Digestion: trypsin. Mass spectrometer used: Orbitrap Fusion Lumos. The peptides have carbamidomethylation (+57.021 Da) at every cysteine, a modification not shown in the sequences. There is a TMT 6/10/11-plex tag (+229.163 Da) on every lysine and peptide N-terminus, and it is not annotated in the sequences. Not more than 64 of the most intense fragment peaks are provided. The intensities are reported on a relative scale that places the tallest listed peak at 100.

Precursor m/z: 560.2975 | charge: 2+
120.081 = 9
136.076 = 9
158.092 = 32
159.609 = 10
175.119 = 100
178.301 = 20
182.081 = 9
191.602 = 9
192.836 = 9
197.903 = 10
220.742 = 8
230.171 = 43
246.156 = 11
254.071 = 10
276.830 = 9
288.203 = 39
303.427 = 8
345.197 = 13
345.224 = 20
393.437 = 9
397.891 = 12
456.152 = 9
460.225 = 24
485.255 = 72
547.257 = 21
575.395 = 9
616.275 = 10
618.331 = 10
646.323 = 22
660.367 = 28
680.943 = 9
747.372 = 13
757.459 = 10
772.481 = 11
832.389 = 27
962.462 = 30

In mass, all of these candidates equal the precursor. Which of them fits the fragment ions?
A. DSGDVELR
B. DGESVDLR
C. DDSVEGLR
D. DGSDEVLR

Select C (DDSVEGLR).

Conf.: 0.99
Annotated peaks: y(1)-NH3 158.09, y(1) 175.12, whole tag 230.17, y(2) 288.20, b(1) 345.20, y(3) 345.22, b(2) 460.23, b(3) 547.26, a(4) 618.33, b(4) 646.32, y(6) 660.37, b(6) 832.39